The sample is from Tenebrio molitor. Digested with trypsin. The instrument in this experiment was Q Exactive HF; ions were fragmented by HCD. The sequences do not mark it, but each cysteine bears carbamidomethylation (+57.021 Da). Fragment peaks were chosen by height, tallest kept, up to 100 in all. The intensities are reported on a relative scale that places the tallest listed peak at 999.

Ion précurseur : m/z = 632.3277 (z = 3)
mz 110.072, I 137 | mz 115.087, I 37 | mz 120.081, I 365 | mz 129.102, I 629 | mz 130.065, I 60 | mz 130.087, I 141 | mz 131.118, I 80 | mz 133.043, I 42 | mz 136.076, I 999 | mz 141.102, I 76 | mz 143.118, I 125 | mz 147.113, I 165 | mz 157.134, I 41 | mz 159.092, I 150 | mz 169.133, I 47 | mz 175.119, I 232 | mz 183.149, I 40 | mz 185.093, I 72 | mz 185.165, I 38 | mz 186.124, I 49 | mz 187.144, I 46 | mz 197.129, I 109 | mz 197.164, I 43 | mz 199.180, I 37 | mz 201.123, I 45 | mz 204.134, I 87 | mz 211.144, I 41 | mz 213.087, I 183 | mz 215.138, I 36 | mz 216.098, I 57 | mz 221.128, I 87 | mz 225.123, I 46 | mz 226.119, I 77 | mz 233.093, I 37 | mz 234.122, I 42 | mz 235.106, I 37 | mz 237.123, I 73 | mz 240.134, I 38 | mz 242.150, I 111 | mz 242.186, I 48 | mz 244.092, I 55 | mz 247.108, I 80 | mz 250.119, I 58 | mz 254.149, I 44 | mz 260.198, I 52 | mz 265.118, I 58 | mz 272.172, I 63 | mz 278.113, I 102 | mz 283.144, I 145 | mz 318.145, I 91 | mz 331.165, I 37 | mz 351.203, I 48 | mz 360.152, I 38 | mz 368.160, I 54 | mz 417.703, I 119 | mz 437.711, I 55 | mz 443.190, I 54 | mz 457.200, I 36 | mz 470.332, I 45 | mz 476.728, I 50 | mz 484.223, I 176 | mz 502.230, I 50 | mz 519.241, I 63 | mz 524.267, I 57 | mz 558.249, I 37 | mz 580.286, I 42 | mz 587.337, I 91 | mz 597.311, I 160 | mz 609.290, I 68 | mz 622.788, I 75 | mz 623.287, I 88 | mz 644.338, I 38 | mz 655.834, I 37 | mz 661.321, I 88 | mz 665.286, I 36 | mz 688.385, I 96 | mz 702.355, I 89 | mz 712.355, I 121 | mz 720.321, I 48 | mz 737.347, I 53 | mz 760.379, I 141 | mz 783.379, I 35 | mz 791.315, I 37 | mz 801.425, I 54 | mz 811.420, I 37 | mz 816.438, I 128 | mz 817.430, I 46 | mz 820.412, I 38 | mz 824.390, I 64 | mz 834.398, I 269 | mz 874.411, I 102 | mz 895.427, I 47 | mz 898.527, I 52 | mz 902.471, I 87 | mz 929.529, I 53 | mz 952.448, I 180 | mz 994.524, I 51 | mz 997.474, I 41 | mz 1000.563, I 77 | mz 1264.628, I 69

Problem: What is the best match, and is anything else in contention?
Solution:
- IQNFKPVAYPQEEFGK (prob. 0.99)

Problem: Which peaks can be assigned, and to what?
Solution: 120.08 F immonium, 129.10 y1-H2O, 130.09 y1-NH3, 136.08 Y immonium, 147.11 y1, 186.12 y2-H2O, 204.13 y2, 225.12 b2-NH3, 242.15 b2, 351.20 y3, 417.70 y7²⁺, 609.29 y5, 720.32 y6-NH3, 737.35 y6, 834.40 y7, 1264.63 y11